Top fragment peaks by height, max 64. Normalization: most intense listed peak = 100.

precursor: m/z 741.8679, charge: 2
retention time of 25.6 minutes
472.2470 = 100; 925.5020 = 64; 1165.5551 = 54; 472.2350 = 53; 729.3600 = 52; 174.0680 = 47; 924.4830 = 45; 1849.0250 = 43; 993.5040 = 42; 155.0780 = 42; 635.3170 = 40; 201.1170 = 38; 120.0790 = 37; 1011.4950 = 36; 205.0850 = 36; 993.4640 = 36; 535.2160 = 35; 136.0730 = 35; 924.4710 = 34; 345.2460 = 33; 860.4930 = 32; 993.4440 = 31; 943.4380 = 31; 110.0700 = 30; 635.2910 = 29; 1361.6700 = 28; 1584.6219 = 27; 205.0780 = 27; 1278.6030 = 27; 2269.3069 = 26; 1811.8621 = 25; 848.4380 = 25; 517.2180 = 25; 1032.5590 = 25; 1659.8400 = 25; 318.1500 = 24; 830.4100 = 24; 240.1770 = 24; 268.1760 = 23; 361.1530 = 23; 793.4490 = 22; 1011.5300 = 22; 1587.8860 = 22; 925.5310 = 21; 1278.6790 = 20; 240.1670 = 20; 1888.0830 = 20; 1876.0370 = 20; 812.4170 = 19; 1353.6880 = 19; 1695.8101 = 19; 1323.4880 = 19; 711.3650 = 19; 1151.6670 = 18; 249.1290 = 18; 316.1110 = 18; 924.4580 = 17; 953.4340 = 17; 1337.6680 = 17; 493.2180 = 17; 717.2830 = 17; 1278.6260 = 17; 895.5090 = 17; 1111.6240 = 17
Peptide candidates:
1) TVLSGGTTMYPGIAD	0.90
Modifications: none
Formula: C64H103N15O23S
Calculated monoisotopic mass: 1481.7072 Da
Precursor error: +9.5 ppm
Bonds covered: 5 of 14
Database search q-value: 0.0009
Peak labels: imm Y at 136.0730, b2 at 201.1170, y2 at 205.0850, y5 at 472.2350, y6 at 635.2910, b9-H2O at 830.4100, b9 at 848.4380, b10-H2O at 993.4640, b10 at 1011.4950, b12 at 1165.5551, b13 at 1278.6260

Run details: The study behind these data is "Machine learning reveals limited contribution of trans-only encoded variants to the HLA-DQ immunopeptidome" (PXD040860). The biological material was derived from Homo sapiens. Conditions of this sample: run type: fraction series; strain: IHW09013; material: HLA-homozygous B lymphoblastoid cells; medium: RPMI with 15% fetal bovine serum and sodium pyruvate; extract: HLA-DQ-bound peptides (SPVL3 antibody affinity eluate); fraction: RP-HPLC fraction 26. No protease was added before measurement. The instrument used was TripleTOF 5600.